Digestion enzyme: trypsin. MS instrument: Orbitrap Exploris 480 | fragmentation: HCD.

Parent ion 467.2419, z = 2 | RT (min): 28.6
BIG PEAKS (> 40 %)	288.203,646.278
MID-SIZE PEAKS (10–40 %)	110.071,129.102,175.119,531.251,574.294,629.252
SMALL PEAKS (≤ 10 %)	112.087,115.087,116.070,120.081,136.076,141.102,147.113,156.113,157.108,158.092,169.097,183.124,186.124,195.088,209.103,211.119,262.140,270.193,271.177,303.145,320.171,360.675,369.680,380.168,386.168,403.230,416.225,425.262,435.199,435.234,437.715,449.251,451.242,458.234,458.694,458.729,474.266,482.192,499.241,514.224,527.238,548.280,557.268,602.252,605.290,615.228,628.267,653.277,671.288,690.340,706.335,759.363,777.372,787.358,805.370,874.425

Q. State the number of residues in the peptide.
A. The peptide has 8 residues.

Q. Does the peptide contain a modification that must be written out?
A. Modifications to report: none.

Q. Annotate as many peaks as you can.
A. 288.203: y2, 646.278: b6, 175.119: y1, 629.252: b6-NH3, 531.251: b5, 458.729: parent-NH3++, 777.372: y7, 403.230: y3, 158.092: y1-NH3, 271.177: y2-NH3, 514.224: b5-NH3, 112.087: immonium R-NH3, 759.363: b7, 706.335: y6, 157.108: y1-H2O, 458.234: parent-H2O++, 628.267: b6-H2O, 211.119: b2-NH3, 605.290: y5, 303.145: y5++, 416.225: b4, 270.193: y2-H2O

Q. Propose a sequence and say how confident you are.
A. RATSDDLR
Estimated confidence: 99%
Competing matches: -

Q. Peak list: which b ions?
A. b4, b5, b6 and b7.